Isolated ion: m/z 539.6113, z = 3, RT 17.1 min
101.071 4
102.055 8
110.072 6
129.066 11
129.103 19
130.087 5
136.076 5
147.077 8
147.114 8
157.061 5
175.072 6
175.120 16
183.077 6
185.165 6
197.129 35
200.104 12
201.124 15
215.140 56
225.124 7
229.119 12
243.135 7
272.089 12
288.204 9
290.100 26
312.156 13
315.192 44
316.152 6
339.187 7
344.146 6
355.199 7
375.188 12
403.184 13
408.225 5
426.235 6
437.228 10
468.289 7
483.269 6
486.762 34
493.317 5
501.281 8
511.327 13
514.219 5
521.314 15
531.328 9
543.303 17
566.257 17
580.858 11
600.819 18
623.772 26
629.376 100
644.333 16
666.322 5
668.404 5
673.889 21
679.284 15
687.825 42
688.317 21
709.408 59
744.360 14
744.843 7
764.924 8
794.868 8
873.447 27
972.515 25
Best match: EISSDIVEDPRTGAK (confident)
Precursor mass error: +4.2 ppm | Explained intensity: 55% | Cleavages seen: 8 of 14 | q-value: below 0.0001 | Protein's organism: Nitratidesulfovibrio vulgaris | Neutral mass: 1615.812 Da | Order not shown by the fragments: E1-I2, E8-D9, P10-A14
Identified fragments: 147.114 y1, 629.376 y6, 315.192 y6^2+, 873.447 y8, 437.228 y8^2+, 972.515 y9, 486.762 y9^2+, 543.303 y10^2+, 600.819 y11^2+, 644.333 y12^2+, 243.135 b2, 129.103 y1-H2O, 130.087 y1-NH3, 201.124 y2-NH3, 225.124 b2-H2O, 312.156 b3-H2O, 514.219 b5-H2O, 102.055 a1, 215.140 a2, 101.071 int(GA-CO), 129.066 int(GA), 147.077 int(SS-CO), 157.061 int(SS-H2O), 175.072 int(SS), 229.119 int(DI), 272.089 int(SSD-H2O), 290.100 int(SSD), 316.152 int(SDI), 344.146 int(VED), 403.184 int(ISSD), 483.269 int(PRTGA)

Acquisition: Species listed for the study: Nitratidesulfovibrio vulgaris str. Hildenborough and Methanococcus maripaludis S2. Sample conditions: material: whole cells; medium: CCMA medium, anaerobic, 37 °C; time: stationary phase. Protease used: trypsin. Spectra were recorded on Orbitrap Exploris 480 using HCD fragmentation.